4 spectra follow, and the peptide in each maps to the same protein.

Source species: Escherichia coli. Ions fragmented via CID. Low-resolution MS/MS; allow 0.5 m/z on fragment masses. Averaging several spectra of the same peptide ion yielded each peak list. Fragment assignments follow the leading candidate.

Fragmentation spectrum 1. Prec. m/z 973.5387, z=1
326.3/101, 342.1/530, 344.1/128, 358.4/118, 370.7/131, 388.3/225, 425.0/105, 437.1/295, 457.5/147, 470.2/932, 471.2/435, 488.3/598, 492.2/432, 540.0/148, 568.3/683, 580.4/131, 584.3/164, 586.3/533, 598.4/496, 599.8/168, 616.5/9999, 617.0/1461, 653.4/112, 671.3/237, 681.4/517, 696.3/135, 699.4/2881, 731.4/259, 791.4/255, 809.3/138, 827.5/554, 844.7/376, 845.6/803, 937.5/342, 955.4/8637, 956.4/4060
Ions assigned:
616.5  y5
586.3  b5
699.4  b6 +I
568.3  b5-H2O
681.4  b6-H2O
Leading candidate: ELDPMIKK
Chance of being right: 0.99
Close rivals: nothing close

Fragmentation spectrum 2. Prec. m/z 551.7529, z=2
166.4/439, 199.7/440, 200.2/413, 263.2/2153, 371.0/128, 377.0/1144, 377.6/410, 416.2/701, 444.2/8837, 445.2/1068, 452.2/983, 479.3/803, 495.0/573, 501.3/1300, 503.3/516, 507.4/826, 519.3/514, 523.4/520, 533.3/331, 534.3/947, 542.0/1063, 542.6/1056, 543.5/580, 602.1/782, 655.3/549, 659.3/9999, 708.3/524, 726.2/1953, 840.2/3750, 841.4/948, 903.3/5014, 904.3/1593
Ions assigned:
263.2  y2 +PM[Oxidation]
377.0  y3 +N
602.1  y6 +PGA
659.3  y7 +G
903.3  y9 +PF
200.2  b3 +AGA
444.2  b5 +PF
501.3  b6 +G
655.3  b8 +PG
726.2  b9 +A
840.2  b10 +N
708.3  b9-H2O
416.2  a5
542.6  precursor-H2O^2+
445.2  b5 13C
904.3  y9 13C
Leading candidate: AGAPFGPGANPM[Oxidation]
Chance of being right: 0.99
Close rivals: nothing close

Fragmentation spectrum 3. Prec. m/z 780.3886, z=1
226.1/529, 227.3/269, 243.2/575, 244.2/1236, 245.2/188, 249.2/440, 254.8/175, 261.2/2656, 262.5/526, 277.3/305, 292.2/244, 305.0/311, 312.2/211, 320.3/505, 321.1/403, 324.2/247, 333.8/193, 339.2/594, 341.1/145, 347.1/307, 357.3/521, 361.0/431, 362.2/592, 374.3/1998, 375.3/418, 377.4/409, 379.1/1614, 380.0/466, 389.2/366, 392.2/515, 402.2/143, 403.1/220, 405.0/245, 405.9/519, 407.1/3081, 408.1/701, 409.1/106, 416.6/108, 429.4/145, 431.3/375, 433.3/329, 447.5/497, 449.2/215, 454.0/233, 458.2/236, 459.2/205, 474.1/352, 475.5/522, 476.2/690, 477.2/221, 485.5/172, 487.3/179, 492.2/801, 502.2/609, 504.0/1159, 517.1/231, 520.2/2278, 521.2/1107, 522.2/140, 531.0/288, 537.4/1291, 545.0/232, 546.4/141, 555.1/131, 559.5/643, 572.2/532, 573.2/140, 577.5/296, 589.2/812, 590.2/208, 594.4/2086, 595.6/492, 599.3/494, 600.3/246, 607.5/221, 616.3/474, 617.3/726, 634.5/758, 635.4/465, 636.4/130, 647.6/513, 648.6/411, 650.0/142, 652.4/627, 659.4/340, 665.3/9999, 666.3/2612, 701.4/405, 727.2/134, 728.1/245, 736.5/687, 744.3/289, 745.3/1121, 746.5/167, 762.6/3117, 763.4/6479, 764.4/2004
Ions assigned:
261.2  y2 +NK
374.3  y3 +I
537.4  y4 +Y
594.4  y5 +G
665.3  y6 +A
407.1  b4
520.2  b5 +I
379.1  a4
492.2  a5
244.2  b3 or y2-NH3
762.6  precursor-H2O
763.4  precursor-NH3
375.3  y3 13C
408.1  b4 13C
595.6  y5 13C
666.3  y6 13C
Leading candidate: DAGYINK
Chance of being right: 0.99
Close rivals: nothing close

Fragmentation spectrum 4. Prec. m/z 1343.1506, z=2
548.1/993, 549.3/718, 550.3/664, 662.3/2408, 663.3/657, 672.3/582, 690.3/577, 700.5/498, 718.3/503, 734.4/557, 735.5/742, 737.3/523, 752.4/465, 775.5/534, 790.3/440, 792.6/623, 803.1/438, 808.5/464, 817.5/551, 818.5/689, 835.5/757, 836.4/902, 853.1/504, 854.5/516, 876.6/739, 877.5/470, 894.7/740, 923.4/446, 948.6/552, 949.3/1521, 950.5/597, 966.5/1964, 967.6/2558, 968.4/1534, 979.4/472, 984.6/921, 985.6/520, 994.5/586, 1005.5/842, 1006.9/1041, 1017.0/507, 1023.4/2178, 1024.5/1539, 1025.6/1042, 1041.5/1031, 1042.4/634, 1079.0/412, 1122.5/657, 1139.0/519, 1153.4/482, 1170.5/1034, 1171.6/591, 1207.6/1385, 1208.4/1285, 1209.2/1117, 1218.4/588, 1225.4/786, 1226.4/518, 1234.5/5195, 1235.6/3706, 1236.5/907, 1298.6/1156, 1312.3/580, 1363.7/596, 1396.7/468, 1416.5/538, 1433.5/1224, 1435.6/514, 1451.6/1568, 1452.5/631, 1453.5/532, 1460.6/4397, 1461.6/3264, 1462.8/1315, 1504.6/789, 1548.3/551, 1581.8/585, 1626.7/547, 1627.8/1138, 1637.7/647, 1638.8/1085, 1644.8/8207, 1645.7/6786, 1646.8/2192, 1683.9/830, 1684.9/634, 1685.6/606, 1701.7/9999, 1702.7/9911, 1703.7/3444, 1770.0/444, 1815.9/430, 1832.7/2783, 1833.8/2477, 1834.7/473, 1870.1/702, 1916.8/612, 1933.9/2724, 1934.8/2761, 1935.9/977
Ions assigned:
662.3  y5
1234.5  y10
1363.7  y11 +E
1460.6  y12 +P
1644.8  y14 +PS
1701.7  y15 +G
1832.7  y16 +M
1933.9  y17 +T
967.6  y17^2+
752.4  b6
1041.5  b9 +TMG
1225.4  b11 +PS
1451.6  b13 +PE
1005.5  y8-H2O
1626.7  y14-H2O
1916.8  y17-NH3
734.4  b6-H2O
836.4  b7-NH3
966.5  b8-H2O
1433.5  b13-H2O
1023.4  y8 or b9-H2O
663.3  y5 13C
1042.4  b9 13C
1226.4  b11 13C
1235.6  y10 13C
1452.5  b13 13C
1461.6  y12 13C
1645.7  y14 13C
1702.7  y15 13C
1833.8  y16 13C
1934.8  y17 13C
Leading candidate: FLNTLYTMGPSPEPNM[Oxidation]TILWSEK
Chance of being right: 0.99
Close rivals: nothing close

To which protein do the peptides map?
Formate acetyltransferase 1 (pflB, P09373).

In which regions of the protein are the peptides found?
DAGYINK (86-92), ELDPMIKK (129-136), FLNTLYTMGPSPEPNMTILWSEK (357-379), AGAPFGPGANPM (626-637).

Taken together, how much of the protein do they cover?
50 out of 760 residues (7%).